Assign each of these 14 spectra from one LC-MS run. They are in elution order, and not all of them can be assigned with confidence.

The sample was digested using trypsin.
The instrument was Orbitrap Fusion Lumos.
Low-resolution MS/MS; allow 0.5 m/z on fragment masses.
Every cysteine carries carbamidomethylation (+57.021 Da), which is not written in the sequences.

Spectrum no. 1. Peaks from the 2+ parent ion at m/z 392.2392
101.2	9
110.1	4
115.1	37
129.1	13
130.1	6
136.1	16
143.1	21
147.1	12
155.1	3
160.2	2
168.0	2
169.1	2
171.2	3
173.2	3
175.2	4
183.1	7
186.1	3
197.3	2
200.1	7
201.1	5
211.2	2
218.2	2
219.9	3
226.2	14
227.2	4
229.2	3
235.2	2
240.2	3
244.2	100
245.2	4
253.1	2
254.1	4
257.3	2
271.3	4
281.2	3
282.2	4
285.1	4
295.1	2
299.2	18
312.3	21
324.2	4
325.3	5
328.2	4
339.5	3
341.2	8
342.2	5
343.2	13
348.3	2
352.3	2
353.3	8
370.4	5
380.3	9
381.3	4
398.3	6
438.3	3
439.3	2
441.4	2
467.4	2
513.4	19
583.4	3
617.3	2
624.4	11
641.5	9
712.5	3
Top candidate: AAQGIVPK
ID confidence: 0.90
Peak identities: 244.2 = y2, 115.1 = a2, 143.1 = b2, 513.4 = y5, 226.2 = y2-H2O, 129.1 = y1-H2O, 343.2 = y3, 147.1 = y1, 624.4 = y6-NH3, 641.5 = y6, 325.3 = y3-H2O, 271.3 = b3, 254.1 = b3-NH3, 328.2 = b4, 438.3 = y4-H2O, 712.5 = y7, 441.4 = b5, 253.1 = b3-H2O

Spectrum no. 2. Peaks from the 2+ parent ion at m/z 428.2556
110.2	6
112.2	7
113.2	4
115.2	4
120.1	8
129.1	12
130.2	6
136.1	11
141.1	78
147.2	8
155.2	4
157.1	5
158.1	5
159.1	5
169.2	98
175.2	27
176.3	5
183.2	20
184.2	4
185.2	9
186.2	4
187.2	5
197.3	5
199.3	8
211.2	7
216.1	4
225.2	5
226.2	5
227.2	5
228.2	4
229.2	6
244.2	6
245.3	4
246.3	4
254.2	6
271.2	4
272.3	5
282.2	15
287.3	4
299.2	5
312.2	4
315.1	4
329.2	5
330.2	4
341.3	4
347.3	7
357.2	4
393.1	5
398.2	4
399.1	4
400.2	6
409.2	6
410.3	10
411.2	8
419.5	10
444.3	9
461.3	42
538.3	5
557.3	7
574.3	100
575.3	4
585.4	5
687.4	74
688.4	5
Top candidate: ALPKGVDR
ID confidence: 0.25
Peak identities: 574.3 = y5, 175.2 = y1, 282.2 = b3, 410.3 = b4, 419.5 = p-H2O++, 185.2 = b2, 557.3 = y5-NH3, 254.2 = a3, 158.1 = y1-NH3, 575.3 = y5 M+1

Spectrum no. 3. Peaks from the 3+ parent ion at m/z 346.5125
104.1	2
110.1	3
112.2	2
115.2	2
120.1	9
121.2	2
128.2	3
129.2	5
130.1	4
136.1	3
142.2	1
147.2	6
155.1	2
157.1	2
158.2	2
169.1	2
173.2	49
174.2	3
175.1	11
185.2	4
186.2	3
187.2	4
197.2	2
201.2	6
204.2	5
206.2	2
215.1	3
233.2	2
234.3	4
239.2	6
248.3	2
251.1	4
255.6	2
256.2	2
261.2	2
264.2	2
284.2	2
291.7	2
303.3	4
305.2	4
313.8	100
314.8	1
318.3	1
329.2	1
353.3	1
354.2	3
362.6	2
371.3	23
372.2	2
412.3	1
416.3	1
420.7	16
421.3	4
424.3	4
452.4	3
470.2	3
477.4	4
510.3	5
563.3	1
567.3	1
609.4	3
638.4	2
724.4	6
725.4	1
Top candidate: not identified

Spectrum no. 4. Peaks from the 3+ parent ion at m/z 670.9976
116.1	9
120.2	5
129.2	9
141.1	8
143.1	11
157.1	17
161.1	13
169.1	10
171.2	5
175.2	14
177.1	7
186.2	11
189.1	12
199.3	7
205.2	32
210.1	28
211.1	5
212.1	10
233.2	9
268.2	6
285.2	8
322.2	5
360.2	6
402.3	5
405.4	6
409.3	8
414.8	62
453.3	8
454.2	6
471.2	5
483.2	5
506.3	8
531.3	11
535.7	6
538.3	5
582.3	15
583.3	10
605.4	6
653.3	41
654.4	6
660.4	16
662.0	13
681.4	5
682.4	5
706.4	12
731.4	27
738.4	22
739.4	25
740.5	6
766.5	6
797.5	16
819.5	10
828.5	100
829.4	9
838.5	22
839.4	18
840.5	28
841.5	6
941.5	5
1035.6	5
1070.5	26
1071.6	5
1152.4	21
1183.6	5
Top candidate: TMGKPPVDEDIPAEEQVR
ID confidence: 0.90
Peak identities: 828.5 = y7, 414.8 = y7++, 205.2 = a2, 731.4 = y6, 1070.5 = b10, 157.1 = y1-H2O, 797.5 = y14++, 660.4 = y5, 175.2 = y1, 531.3 = y4, 233.2 = b2, 829.4 = y7 M+1, 535.7 = b10++, 941.5 = y8, 1183.6 = b11, 471.2 = y8++, 402.3 = y3, 1071.6 = b10 M+1

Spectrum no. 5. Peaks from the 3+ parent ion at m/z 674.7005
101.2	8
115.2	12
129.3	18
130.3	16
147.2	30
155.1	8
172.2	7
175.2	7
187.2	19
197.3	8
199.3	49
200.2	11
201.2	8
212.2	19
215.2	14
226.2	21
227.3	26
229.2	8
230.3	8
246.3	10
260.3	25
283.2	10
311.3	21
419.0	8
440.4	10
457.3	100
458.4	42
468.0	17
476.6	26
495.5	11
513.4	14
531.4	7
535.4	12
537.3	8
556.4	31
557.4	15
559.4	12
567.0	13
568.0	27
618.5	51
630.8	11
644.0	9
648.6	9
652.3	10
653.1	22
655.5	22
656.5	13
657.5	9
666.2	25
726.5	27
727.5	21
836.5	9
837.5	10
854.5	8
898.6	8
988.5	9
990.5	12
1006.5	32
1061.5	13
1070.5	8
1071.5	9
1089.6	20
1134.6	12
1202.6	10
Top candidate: LLAAM(+15.99)HGTTTGPQAVVPNVK picked at isotope +1
ID confidence: 0.90
Peak identities: 457.3 = y4, 199.3 = a2, 458.4 = y4 M+1, 556.4 = y5, 147.2 = y1, 726.5 = y7, 476.6 = y9++, 227.3 = b2, 655.5 = y6, 557.4 = y5 M+1, 246.3 = y2, 648.6 = b13++, 229.2 = y2-NH3 or y4++, 1070.5 = b11, 854.5 = y8

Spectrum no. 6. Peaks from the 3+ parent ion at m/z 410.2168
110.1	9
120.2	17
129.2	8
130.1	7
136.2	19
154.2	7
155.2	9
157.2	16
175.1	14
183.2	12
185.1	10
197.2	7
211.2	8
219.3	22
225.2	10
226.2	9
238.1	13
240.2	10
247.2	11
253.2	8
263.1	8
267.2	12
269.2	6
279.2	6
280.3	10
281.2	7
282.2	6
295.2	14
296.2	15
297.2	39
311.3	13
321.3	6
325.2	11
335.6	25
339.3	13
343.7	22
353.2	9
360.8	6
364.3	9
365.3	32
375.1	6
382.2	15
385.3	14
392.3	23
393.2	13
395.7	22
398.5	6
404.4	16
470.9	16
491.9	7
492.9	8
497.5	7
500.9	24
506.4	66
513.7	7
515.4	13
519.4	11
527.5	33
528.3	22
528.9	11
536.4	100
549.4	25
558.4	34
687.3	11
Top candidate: unknown

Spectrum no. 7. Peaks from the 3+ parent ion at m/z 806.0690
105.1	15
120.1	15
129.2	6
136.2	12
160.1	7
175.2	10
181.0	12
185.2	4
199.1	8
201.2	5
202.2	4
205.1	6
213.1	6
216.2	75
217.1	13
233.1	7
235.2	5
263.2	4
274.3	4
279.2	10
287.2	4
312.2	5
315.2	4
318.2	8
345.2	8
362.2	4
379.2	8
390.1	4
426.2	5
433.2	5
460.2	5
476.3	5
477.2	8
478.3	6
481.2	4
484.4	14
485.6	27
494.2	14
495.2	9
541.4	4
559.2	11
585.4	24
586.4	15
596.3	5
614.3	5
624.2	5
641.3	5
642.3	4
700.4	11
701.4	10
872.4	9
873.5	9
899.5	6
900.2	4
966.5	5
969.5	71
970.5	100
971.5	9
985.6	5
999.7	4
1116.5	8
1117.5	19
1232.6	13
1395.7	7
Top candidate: no reliable match

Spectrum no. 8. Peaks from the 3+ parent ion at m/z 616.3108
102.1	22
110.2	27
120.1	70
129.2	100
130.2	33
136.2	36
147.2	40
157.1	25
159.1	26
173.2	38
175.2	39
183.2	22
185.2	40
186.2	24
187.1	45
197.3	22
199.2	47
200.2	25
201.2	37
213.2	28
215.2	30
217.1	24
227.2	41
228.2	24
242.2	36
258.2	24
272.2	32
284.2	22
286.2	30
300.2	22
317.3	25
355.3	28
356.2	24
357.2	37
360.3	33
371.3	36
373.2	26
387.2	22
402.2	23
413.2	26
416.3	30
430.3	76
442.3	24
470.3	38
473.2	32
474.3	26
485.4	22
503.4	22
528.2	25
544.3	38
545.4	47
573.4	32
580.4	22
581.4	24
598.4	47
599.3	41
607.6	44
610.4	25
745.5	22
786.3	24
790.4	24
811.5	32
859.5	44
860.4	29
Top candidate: EMIENQQAQSVSELLK
ID confidence: 0.45
Alternative assignments: TVPDDFHARFSATARR, 0.20
Peak identities, assuming the first: 859.5 = y15++, 147.2 = y1, 242.2 = y2-H2O, 355.3 = y3-H2O, 373.2 = y3, 610.4 = p-H2O+++, 102.1 = a1, 580.4 = b10++, 745.5 = b6, 503.4 = b4, 485.4 = y4-NH3 or b4-H2O

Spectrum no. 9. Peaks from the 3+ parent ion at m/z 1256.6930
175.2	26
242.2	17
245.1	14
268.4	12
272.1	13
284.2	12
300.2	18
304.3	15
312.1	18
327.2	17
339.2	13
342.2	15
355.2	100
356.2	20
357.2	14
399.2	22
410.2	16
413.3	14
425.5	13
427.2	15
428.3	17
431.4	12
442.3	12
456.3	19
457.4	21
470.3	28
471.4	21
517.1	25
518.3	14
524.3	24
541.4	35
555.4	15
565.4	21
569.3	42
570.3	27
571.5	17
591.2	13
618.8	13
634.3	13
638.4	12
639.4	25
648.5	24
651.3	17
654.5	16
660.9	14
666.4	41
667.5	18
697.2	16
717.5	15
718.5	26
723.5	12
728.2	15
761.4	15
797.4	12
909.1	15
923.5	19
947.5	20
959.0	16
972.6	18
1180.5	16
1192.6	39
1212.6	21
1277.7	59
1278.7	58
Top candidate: QLQGQAARHGELLDGLLPPIHHFESLLRIQQPR
ID confidence: 0.80
Peak identities: 175.2 = y1, 524.3 = b10++, 399.2 = y6++ or a4, 972.6 = b9-H2O or y25+++, 242.2 = b2, 697.2 = b7, 410.2 = b4-NH3, 555.4 = b5, 427.2 = b4, 342.2 = a3, 272.1 = y2, 797.4 = y6

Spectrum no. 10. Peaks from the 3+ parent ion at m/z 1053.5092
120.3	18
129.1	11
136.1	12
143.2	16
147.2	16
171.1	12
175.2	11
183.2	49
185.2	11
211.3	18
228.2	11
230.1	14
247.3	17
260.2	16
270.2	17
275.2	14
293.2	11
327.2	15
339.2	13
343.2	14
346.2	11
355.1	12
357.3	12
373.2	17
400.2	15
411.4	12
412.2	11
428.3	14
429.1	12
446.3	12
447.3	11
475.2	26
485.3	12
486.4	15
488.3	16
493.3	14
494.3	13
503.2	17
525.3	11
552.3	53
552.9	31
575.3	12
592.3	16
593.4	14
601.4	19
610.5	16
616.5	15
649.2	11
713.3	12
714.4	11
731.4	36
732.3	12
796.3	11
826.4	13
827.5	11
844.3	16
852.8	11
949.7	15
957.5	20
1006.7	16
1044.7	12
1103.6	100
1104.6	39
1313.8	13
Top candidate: QTTDYGFGQSTCVGIGGDPIPGSNFIDILK picked at isotope +1
ID confidence: 0.90
Peak identities: 1103.6 = y10, 552.3 = y10++, 1104.6 = y10 M+1, 731.4 = y6-NH3, 601.4 = y5, 373.2 = y3, 1006.7 = y9, 488.3 = y4, 260.2 = y2, 147.2 = y1, 949.7 = y8, 230.1 = b2, 428.3 = b4-H2O, 1313.8 = y12, 732.3 = y6-NH3 M+1, 136.1 = immonium Y, 446.3 = b4, 649.2 = b6-NH3, 129.1 = y1-H2O, 796.3 = b7-NH3

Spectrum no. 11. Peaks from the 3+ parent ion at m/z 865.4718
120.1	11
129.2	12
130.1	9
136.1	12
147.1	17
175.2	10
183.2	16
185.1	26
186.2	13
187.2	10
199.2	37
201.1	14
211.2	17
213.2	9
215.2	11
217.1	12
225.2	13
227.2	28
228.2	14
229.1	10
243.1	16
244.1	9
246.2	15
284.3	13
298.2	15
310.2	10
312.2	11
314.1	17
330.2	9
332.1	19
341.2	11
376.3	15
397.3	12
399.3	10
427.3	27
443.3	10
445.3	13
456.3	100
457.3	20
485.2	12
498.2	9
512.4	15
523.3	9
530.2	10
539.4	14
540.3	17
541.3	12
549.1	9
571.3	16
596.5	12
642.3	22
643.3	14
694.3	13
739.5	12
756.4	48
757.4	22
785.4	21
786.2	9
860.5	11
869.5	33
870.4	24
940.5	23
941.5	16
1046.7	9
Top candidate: LIAELDTPAATLSEDLALNADPLVK picked at isotope +1
ID confidence: 0.90
Peak identities: 456.3 = y4, 756.4 = y7 or b7, 199.2 = a2, 869.5 = y8, 227.2 = b2, 427.3 = b4, 940.5 = y9, 642.3 = y6, 457.3 = y4 M+1, 147.1 = y1, 540.3 = b5, 941.5 = y9 M+1, 571.3 = y5, 512.4 = a5, 298.2 = b3, 246.2 = y2, 596.5 = b12-H2O++, 399.3 = a4

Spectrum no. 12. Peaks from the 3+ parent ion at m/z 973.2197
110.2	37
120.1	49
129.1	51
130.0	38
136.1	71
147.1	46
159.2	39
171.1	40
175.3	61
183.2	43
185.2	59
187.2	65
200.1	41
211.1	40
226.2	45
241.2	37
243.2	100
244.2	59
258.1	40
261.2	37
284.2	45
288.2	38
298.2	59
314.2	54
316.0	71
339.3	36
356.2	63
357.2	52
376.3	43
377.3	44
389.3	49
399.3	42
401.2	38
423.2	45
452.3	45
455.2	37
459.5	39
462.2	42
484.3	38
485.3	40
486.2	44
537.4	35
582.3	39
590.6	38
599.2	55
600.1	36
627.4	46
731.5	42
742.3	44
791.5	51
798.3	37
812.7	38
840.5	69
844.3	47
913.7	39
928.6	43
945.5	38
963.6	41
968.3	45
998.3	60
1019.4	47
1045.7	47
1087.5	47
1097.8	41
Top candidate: unidentified

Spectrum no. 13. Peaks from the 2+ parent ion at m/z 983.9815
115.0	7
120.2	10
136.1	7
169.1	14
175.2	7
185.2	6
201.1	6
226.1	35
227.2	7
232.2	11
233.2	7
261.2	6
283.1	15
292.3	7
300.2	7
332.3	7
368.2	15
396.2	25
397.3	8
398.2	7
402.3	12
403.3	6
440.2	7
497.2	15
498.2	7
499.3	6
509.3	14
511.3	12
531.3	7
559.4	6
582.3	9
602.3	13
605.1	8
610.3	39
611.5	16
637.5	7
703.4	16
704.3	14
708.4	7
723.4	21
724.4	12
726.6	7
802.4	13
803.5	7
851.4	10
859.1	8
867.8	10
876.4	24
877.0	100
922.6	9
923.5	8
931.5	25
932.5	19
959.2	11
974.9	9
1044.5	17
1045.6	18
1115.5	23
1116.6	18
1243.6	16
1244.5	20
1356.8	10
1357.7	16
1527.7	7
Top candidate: DRGIYDAMNKGIAMAQGR
ID confidence: 0.75
Peak identities: 931.5 = y9, 1045.6 = y10, 703.4 = b6-NH3, 232.2 = y2, 922.6 = b8, 974.9 = p-H2O++, 605.1 = b5, 136.1 = immonium Y, 175.2 = y1

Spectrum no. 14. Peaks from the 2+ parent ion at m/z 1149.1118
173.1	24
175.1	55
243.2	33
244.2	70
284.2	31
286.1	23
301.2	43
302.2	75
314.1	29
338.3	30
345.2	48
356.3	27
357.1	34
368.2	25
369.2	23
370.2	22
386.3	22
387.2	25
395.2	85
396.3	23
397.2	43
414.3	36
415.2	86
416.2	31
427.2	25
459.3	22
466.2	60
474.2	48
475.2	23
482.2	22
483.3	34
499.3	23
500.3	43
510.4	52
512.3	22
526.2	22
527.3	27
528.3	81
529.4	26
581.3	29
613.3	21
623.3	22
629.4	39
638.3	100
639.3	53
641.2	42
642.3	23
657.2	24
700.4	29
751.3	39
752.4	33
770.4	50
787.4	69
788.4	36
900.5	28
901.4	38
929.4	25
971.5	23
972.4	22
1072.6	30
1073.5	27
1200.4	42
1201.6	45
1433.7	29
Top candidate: (-17.03)-QIIGADGLIFQDLDDLIEAVR
ID confidence: 0.90
Peak identities: 638.3 = b7, 395.2 = b4, 466.2 = b5, 175.1 = y1, 639.3 = b7 M+1, 474.2 = y4, 345.2 = y3, 751.3 = b8, 338.3 = b3, 1433.7 = y12, 700.4 = y6, 581.3 = b6, 971.5 = y18-H2O++, 396.3 = b4 M+1